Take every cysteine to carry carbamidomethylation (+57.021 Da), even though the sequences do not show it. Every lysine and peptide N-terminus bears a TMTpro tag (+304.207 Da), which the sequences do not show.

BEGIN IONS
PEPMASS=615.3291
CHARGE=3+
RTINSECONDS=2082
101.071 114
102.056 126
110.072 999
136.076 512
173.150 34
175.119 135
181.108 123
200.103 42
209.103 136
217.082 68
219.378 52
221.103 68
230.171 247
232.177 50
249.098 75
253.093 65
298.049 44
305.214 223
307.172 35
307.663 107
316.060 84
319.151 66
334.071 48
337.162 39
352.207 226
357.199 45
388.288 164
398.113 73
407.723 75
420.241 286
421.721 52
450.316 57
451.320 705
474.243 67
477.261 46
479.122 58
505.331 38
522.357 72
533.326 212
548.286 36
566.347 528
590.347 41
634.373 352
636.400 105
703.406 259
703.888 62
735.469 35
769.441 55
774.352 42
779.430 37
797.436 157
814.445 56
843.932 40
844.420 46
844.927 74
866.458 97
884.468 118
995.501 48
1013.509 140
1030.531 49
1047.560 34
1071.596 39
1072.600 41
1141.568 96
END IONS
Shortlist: {"DITYSEQHDK": "99%"}
Modified residues: only the fixed ones
Molecular formula: C68[13C]14H128N16[15N]4O27
Monoisotopic mass: 1842.9609 Da
Error: +2.5 ppm
Share of listed intensity explained: 68%
Order taken from the database: none
Matched peaks:
101.071	immonium Q
102.056	immonium E
110.072	immonium H
136.076	immonium Y
217.082	internal SE
253.093	internal HD
305.214	whole tag
352.207	y3++
407.723	y4-NH3++
420.241	b1
451.320	y1
505.331	a2
533.326	b2
566.347	y2
634.373	b3
703.406	y3
769.441	a4
779.430	b4-H2O
797.436	b4
814.445	y4-NH3
866.458	b5-H2O
884.468	b5
995.501	b6-H2O
1013.509	b6
1141.568	b7

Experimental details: The analysed material came from Arabidopsis thaliana. The proteins underwent trypsin digestion. How were the spectra acquired? On Q Exactive HF, using HCD.